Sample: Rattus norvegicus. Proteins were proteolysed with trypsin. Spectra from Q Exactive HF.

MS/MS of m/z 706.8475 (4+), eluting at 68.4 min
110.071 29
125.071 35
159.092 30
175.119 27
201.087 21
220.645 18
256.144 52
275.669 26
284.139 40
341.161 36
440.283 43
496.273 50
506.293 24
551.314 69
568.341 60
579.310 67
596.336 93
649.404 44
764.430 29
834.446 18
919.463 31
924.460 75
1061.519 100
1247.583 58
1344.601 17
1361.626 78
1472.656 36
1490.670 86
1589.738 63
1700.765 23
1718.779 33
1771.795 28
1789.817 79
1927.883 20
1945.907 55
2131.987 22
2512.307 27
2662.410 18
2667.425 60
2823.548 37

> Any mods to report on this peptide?
The answer is yes: a TMTpro tag on the N-terminus and carbamidomethylation on C15.

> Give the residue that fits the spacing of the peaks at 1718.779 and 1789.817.
The gap comes to 71.038. The residue that fits is alanine (A), residue mass 71.037.

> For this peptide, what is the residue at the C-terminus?
R, arginine.

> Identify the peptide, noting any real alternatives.
(tmtpro)-QYPWGVAEVENGEHC(cam)DFTILR, 0.99

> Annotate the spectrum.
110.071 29 imm H
125.071 35 n/a
159.092 30 imm W
175.119 27 y1
201.087 21 internal AE
220.645 18 n/a
256.144 52 internal PW-CO
275.669 26 n/a
284.139 40 internal PW
341.161 36 internal PWG
440.283 43 n/a
496.273 50 n/a
506.293 24 n/a
551.314 69 n/a
568.341 60 a2
579.310 67 b2-NH3
596.336 93 b2
649.404 44 y5
764.430 29 y6
834.446 18 n/a
919.463 31 b5-NH3
924.460 75 y7
1061.519 100 y8
1247.583 58 y10
1344.601 17 y11-NH3
1361.626 78 y11
1472.656 36 y12-H2O
1490.670 86 y12
1589.738 63 y13
1700.765 23 y14-H2O
1718.779 33 y14
1771.795 28 y15-H2O
1789.817 79 y15
1927.883 20 y17-H2O
1945.907 55 y17
2131.987 22 y18
2512.307 27 n/a
2662.410 18 n/a
2667.425 60 n/a
2823.548 37 n/a

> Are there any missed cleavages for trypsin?
It has none.

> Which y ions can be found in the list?
y1, y5, y6, y7, y8, y10, y11, y12, y13, y14, y15, y17 and y18.

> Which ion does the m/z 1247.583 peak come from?
It is y10 at m/z 1247.583: the last 10 residues (GEHCDFTILR), charge 1+.

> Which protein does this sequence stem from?
Septin-7 (Septin7, Q9WVC0), residues 265 to 285; it is shared, with other genes numbering 4.